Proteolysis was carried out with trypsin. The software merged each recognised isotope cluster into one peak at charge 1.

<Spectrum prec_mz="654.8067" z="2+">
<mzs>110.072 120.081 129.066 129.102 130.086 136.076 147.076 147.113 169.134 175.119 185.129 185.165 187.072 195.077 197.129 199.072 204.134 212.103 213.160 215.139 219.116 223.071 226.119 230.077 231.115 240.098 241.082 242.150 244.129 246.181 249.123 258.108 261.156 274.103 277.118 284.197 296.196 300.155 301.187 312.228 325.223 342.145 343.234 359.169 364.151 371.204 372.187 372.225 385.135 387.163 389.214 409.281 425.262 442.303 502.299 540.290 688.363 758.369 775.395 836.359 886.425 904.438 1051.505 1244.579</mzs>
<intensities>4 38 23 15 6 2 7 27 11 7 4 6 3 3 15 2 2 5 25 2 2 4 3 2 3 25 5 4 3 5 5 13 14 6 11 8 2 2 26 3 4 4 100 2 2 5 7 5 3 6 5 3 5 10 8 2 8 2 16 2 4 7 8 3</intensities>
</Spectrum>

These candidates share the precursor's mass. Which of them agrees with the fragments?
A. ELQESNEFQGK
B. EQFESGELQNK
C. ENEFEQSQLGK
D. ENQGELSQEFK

Answer: B

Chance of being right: 0.99
Peaks accounted for:
| m/z | ion |
|---|---|
| 120.081 | F immonium |
| 129.102 | y1-H2O+ |
| 130.086 | y1-NH3+ |
| 147.113 | y1+ |
| 240.098 | b2-H2O+ |
| 241.082 | b2-NH3+ |
| 244.129 | y2-NH3+ |
| 258.108 | b2+ |
| 261.156 | y2+ |
| 274.103 | internal ESG |
| 300.155 | internal GEL |
| 364.151 | internal FES |
| 371.204 | y3-H2O+ |
| 372.187 | y3-NH3+ |
| 387.163 | b3-H2O+ |
| 389.214 | y3+ |
| 502.299 | y4+ |
| 688.363 | y6+ |
| 758.369 | y7-NH3+ |
| 775.395 | y7+ |
| 886.425 | y8-H2O+ |
| 904.438 | y8+ |
| 1051.505 | y9+ |